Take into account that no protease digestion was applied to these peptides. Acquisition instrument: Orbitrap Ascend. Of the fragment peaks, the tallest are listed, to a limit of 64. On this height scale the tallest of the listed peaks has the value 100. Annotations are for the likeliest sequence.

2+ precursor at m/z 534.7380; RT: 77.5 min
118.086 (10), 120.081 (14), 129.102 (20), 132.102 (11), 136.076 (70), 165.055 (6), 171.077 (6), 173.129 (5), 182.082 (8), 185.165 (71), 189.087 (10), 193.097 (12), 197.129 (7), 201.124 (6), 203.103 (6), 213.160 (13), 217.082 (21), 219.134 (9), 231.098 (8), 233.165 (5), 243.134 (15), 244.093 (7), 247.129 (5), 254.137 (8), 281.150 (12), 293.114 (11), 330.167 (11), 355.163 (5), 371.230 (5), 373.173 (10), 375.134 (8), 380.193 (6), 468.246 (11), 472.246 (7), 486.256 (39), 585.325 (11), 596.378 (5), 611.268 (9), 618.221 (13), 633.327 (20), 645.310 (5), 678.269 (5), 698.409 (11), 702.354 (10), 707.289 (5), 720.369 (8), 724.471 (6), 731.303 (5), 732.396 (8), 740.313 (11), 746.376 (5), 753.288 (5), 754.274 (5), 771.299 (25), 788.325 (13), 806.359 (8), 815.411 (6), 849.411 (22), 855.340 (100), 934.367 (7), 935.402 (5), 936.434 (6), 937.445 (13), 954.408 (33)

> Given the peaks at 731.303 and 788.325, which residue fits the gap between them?
Difference 57.022, in line with glycine (G) (residue mass 57.021).

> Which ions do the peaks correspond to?
  118.086 y1+ +V
  281.150 y2+ +Y
  244.093 b2+ +NE
  375.134 b3+ +M
  618.221 b5+ +EN
  731.303 b6+ +L
  788.325 b7+ +G
  771.299 b7-NH3+
  934.367 b8-NH3+
  136.076 imm. Y

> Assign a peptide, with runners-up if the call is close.
NEMENLGYV
Certainty: confident, 99%

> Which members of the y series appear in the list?
y1 and y2.